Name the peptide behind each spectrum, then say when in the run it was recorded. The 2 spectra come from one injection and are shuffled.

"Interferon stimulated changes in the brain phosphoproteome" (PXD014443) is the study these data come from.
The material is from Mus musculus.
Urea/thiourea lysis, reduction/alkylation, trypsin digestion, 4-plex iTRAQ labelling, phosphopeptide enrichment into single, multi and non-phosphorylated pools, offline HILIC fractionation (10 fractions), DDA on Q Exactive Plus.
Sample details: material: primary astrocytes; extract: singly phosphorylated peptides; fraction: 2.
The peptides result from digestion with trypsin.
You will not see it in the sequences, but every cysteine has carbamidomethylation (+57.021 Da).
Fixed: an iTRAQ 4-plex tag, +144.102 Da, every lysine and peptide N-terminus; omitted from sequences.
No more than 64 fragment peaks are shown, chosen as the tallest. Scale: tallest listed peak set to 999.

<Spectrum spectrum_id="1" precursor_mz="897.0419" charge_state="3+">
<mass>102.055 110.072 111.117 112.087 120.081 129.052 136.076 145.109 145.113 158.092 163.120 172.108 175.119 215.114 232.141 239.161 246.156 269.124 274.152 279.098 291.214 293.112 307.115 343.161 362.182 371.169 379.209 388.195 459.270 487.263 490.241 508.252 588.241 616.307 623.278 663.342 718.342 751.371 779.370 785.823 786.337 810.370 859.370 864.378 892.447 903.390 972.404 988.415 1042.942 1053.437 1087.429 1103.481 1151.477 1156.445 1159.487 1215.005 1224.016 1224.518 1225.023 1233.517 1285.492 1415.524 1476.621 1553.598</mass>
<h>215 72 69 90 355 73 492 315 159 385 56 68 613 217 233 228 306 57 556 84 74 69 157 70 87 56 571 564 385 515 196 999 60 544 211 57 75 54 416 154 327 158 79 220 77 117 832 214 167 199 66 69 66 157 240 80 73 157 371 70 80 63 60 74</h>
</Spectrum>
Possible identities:
  ENVEYIEREES(+79.97)DGEYDEFGR: confident, 99%
Marked peaks: imm. E at 102.06 | imm. R-NH3 at 112.09 | imm. F at 120.08 | imm. Y at 136.08 | tag ion at 145.11 | y1-NH3 at 158.09 | y1 at 175.12 | y2-NH3 at 215.11 | y2 at 232.14 | a1 at 246.16 | b1 at 274.15 | internal YD at 279.10 | internal EY at 293.11 | internal NVE at 343.16 | y3-NH3 at 362.18 | b2-NH3 at 371.17 | y3 at 379.21 | b2 at 388.20 | a3 at 459.27 | b3 at 487.26 | y4-H2O at 490.24 | y4 at 508.25 | b4 at 616.31 | y5 at 623.28 | b10^2 at 718.34 | a5 at 751.37 | b5 at 779.37 | y13-H3PO4^2 at 785.82 | y6 at 786.34 | b12-H3PO4^2 at 810.37 | parent-H3PO4^3 at 864.38 | b6 at 892.45 | y8 at 972.40 | y16-H3PO4^2 at 988.42 | y9 at 1087.43 | y10-H3PO4 at 1156.45 | y19-H3PO4^2 at 1159.49 | y11-H3PO4 at 1285.49
Retention time: 108.8 min

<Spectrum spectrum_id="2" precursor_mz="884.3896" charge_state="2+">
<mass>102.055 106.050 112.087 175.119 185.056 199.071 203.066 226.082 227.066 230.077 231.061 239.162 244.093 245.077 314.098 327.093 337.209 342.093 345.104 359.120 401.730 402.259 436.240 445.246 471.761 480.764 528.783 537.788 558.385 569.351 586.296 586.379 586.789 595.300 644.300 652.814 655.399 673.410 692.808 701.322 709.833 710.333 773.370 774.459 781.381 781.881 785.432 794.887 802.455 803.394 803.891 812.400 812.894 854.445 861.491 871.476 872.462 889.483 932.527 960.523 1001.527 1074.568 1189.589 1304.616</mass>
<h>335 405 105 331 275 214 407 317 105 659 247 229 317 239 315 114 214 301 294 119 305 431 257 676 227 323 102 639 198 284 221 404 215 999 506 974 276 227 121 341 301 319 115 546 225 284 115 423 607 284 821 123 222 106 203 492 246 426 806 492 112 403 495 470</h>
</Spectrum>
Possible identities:
  TRLASESANDDNEDS: confident, 99%
Marked peaks: imm. E at 102.06 | y1 at 106.05 | imm. R-NH3 at 112.09 | y2-H2O at 203.07 | internal NE-H2O at 226.08 | internal ED-H2O at 227.07 | internal ND at 230.08 | internal DD at 231.06 | internal NE at 244.09 | internal ED at 245.08 | internal NDD at 345.10 | internal DNE at 359.12 | b2 at 402.26 | b7-H2O^2 at 436.24 | b7^2 at 445.25 | b8-H2O^2 at 471.76 | b8^2 at 480.76 | b9-H2O^2 at 528.78 | b9^2 at 537.79 | a4 at 558.39 | b4-NH3 at 569.35 | b10-H2O^2 at 586.30 | b4 at 586.38 | b10-NH3^2 at 586.79 | b10^2 at 595.30 | b11-NH3^2 at 644.30 | b11^2 at 652.81 | b5-H2O at 655.40 | b5 at 673.41 | b12-NH3^2 at 701.32 | b12^2 at 709.83 | b12^2 isotope at 710.33 | a6 at 774.46 | b6-NH3 at 785.43 | b6 at 802.46 | a7 at 861.49 | b7-H2O at 871.48 | b7-NH3 at 872.46 | b7 at 889.48 | a8 at 932.53 | b8 at 960.52 | b9 at 1074.57 | b10 at 1189.59 | b11 at 1304.62
Retention time: 46.7 min